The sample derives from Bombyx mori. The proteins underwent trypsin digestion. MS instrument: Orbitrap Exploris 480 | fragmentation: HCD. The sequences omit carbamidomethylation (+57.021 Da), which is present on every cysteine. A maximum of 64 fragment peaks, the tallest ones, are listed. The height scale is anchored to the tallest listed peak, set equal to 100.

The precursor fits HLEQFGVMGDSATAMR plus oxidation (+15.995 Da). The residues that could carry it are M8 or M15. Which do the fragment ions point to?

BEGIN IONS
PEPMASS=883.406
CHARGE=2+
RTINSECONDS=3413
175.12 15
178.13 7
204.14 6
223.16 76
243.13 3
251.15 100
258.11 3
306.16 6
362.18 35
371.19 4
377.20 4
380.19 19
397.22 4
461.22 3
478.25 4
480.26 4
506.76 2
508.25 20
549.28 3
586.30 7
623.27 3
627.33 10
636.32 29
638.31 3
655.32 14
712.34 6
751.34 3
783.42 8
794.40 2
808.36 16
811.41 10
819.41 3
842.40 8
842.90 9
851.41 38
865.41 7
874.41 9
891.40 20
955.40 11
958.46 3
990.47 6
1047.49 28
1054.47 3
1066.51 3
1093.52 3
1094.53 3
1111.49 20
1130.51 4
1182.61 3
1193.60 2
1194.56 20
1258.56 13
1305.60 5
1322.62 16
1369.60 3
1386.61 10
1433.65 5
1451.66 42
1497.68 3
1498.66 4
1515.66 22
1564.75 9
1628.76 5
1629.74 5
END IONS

There is a fit between y2 at 306.16, y6 at 636.32 and y8 at 808.36 and M8, and none between y2 at 306.16, y6 at 636.32 and y8 at 808.36 and M15. Answer: M8 (HLEQFGVM[Oxidation]GDSATAMR).

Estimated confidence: 99%
Ions assigned: 175.12 = y1, 306.16 = y2, 377.20 = y3, 478.25 = y4, 549.28 = y5, 636.32 = y6, 751.34 = y7, 808.36 = y8, 955.40 = y9, 1054.47 = y10, 1111.49 = y11, 1258.56 = y12, 1386.61 = y13, 1515.66 = y14, 1628.76 = y15, 251.15 = b2, 380.19 = b3, 508.25 = b4, 655.32 = b5, 712.34 = b6, 811.41 = b7, 461.22 = y4-NH3, 891.40 = y9-CH4SO, 990.47 = y10-CH4SO, 1047.49 = y11-CH4SO, 1194.56 = y12-CH4SO, 1322.62 = y13-CH4SO, 1369.60 = y13-NH3, 1451.66 = y14-CH4SO, 1564.75 = y15-CH4SO, 362.18 = b3-H2O, 223.16 = a2, 480.26 = a4, 627.33 = a5, 783.42 = a7, 851.41 = parent-CH4SO^2+, 874.41 = parent-H2O^2+, 243.13 = internal-LE, 258.11 = internal-EQ, 371.19 = internal-LEQ